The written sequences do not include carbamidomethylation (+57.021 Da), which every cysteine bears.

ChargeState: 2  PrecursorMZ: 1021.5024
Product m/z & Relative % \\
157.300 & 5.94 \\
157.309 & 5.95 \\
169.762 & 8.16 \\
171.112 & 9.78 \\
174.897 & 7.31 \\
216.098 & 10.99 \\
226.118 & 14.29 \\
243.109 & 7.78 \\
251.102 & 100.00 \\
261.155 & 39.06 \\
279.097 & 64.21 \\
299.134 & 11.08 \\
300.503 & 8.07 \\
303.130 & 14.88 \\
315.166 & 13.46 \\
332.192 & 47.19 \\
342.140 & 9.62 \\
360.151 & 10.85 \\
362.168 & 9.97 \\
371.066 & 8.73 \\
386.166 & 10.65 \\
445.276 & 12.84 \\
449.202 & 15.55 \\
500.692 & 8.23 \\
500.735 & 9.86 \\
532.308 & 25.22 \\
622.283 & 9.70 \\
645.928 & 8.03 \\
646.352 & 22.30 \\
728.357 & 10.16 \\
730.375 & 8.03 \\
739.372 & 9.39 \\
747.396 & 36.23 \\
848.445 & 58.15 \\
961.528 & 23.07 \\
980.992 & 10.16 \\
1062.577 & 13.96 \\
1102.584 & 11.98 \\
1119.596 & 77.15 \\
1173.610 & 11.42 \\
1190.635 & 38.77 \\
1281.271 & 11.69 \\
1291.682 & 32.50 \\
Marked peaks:
  171.112 int LG
  216.098 int NT
  251.102 a2
  261.155 y2
  279.097 b2
  303.130 int SNT
  315.166 y3-NH3
  332.192 y3
  360.151 int GSNT
  445.276 y4
  449.202 b4
  532.308 y5
  646.352 y6
  730.375 y7-NH3
  747.396 y7
  848.445 y8
  961.528 y9
  1062.577 y10
  1119.596 y11
  1173.610 y12-NH3
  1190.635 y12
  1291.682 y13
Sequences that fit: {"DYLGSNTTAGTITTNSIANK": "almost certain"}
PTMs: none | Formula: C85H140N24O34 | Calculated monoisotopic mass: 2040.9964 Da | Intensity explained: 78% | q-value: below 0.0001 | Protein's organism: Flavobacterium johnsoniae | Observed mass: 2040.990 Da

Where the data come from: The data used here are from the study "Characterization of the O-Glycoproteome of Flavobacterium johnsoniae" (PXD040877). The origin of the sample is Flavobacterium johnsoniae UW101. Recorded for this sample: strain: UW101; extract: SDS-PAGE gel bands, trypsin digest. The digestion used trypsin. Spectrometer: Orbitrap Fusion Lumos.